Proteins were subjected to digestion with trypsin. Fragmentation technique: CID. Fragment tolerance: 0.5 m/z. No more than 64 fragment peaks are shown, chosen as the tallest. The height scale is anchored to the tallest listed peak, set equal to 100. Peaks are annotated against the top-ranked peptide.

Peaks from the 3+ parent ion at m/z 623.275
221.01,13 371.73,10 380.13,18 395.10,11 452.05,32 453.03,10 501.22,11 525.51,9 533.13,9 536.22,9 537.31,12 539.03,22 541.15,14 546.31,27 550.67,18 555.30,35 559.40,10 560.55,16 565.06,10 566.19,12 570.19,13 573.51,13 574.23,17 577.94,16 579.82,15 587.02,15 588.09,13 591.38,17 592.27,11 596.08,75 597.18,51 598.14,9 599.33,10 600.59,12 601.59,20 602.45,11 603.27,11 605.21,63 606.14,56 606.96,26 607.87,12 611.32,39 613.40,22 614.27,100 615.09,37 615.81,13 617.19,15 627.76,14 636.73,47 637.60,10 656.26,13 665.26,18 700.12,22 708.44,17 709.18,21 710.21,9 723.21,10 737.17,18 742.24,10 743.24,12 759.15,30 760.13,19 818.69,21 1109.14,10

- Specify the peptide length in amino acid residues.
  A total of 17 residues.

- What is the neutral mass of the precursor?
  1866.803 Da [(m/z − 1.00728) × 3].

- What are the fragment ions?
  [(395.10, "y3"), (452.05, "y4"), (539.03, "y5"), (596.08, "y6"), (759.15, "y7"), (380.13, "y7++"), (1109.14, "b10"), (555.30, "b10++"), (636.73, "b11++"), (737.17, "b14++"), (818.69, "b15++"), (627.76, "b11-H2O++"), (656.26, "b12-H2O++"), (665.26, "b12++ or a6"), (617.19, "precursor-H2O+++"), (453.03, "y4 isotope"), (760.13, "y7 isotope")]

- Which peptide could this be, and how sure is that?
  KNEYGTAESEYGSGYGR
Chance of being right: 99%
Also possible: n/a

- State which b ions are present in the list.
  b10, b11, b14 and b15.

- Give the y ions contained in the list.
  y3, y4, y5, y6 and y7.

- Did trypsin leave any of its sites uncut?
  n = 1; after K1.

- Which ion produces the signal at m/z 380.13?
  m/z 380.13 corresponds to y7++, i.e. the last 7 residues (YGSGYGR), charge 2+.